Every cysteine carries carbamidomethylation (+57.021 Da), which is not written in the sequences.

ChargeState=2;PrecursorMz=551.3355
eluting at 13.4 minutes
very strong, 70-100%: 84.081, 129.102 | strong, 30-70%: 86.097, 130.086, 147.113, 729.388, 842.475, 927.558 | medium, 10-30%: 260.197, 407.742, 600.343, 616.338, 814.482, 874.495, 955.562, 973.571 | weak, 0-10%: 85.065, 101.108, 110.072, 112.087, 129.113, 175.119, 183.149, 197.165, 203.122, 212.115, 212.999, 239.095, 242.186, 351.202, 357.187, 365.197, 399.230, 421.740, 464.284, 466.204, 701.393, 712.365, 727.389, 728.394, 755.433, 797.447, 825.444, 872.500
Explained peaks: 84.081 imm(K-NH3), 86.097 imm(L/I), 101.108 a1, 112.087 imm(R-NH3), 129.102 y1-H2O, 129.113 imm(R), 130.086 y1-NH3, 147.113 y1, 242.186 y2-H2O, 260.197 y2, 365.197 b6^2, 421.740 b7^2, 600.343 b5, 701.393 a6, 712.365 b6-NH3, 729.388 b6, 755.433 y6-H2O, 814.482 a7, 825.444 b7-NH3, 842.475 b7, 874.495 y7, 927.558 a8, 955.562 b8, 973.571 y8
Match: KVTRDELLK (almost certain)
Modifications: none | Chemical formula: C48H88N14O15 | Error: +1.0 ppm | Cleavages seen: 6 of 8 | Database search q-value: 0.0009 | Source protein: Trigger factor (tig, A0A1I7NGF0) | Residues whose order the peaks leave open: T3-D5

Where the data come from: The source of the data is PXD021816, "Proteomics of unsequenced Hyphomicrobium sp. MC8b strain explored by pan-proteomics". The biological source of the sample is Hyphomicrobium sp. MC8b. The sample: strain: MC8b; material: cells; medium: mineral minimal medium; time: exponential phase; genome: PRJEB40967. The peptides come from proteins digested with trypsin. Tandem mass spectra were obtained on Q Exactive HF.